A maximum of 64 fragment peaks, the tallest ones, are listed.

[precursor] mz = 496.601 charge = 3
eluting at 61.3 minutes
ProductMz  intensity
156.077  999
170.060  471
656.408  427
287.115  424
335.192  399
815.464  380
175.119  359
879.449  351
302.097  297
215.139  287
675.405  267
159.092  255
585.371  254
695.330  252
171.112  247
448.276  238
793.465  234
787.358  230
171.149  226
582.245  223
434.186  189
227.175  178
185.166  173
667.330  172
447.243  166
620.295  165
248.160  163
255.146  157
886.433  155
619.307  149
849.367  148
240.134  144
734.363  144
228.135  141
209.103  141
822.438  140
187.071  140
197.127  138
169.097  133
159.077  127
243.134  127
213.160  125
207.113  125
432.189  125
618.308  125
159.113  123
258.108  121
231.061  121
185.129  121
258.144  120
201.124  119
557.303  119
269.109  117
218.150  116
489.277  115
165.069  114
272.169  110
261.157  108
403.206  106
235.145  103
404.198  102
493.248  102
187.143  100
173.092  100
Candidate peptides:
  HGC(cam)LNIHASLLPR: very strong, 99%
Mods: carbamidomethylation on C3; Chemical formula: C64H106N22O17S; Share of listed intensity explained: 17%; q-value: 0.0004; Measured neutral mass: 1486.781 Da
Fragment annotation: 175.119 (y1), 255.146 (y2-17), 272.169 (y2), 582.245 (b5), 585.371 (y5), 656.408 (y6), 667.330 (a6), 695.330 (b6), 793.465 (y7)
Probably co-isolated: LGM(ox)NIISTK (2+, m/z 496.78): 171.112 (b2), 248.160 (y2), 335.192 (y3), 432.189 (b4), 448.276 (y4), 675.405 (y6), 822.438 (y7)

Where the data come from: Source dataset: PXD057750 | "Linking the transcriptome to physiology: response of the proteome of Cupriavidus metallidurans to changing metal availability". Origin (species): Cupriavidus metallidurans CH34. Conditions of this sample: medium: Tris-buffered mineral salt medium with sodium gluconate. Digestion enzyme: trypsin. The measurements used Orbitrap Exploris 480 as the mass spectrometer and HCD for fragmentation.